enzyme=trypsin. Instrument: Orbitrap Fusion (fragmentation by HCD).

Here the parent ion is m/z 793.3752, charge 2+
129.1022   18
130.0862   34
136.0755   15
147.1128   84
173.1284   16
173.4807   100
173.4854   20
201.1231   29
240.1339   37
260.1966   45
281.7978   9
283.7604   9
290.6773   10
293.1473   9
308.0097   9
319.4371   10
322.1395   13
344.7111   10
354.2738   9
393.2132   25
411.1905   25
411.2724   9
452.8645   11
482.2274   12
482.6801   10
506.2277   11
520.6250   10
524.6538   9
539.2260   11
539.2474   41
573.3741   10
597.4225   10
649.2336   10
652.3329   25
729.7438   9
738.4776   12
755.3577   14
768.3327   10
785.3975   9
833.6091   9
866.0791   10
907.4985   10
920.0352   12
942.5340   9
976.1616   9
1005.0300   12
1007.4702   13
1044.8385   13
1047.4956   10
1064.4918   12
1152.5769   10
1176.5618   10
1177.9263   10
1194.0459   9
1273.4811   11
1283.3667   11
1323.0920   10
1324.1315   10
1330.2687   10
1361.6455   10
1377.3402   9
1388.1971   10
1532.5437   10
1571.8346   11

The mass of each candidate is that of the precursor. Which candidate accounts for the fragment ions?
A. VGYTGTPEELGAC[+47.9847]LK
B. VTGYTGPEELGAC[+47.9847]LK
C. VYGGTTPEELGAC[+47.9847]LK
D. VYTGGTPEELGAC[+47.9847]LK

Candidate B.

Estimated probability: 0.90
Explained peaks:
- 147.1128: y1
- 260.1966: y2
- 411.1905: y3
- 482.2274: y4
- 539.2474: y5
- 652.3329: y6
- 1007.4702: y9
- 1064.4918: y10
- 201.1231: b2
- 1047.4956: b10
- 129.1022: y1-H2O
- 130.0862: y1-NH3
- 240.1339: b3-H2O
- 173.1284: a2
- 322.1395: int(TGY)
- 136.0755: immonium Y